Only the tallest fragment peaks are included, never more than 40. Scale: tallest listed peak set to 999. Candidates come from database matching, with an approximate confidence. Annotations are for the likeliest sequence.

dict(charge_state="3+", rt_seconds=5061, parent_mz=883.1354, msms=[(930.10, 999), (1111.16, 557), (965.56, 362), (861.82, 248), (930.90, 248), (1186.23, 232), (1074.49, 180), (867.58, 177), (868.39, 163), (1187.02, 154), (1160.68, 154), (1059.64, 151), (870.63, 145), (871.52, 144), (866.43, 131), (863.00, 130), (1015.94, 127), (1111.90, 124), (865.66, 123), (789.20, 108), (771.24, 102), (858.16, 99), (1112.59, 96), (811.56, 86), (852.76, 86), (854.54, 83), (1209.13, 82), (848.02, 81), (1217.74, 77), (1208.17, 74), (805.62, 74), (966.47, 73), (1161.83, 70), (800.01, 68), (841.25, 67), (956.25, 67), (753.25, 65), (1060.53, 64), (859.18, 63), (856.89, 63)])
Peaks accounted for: y7 866.43, y17^2 930.10, y18^2 965.56, y19^2 1015.94, y20^2 1059.64, y21^2 1111.16, y22^2 1160.68, y23-H2O^2 1208.17
Assignment: LTLVCSTAPGPLELDLTGDLESFKK
ID confidence: 0.90
Alternative assignments: -
PTMs: none; Elemental formula: C118H195N27O39S; Theoretical neutral mass: 2646.3826 Da; Precursor error: +0.7 ppm; Matched intensity: 41%; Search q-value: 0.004; Residues whose order the peaks leave open: L1-L3, P9-G18, D19-K25

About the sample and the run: Digested with trypsin. Peptide fragmentation: CID. Expect fragment mass errors of up to 0.5 m/z.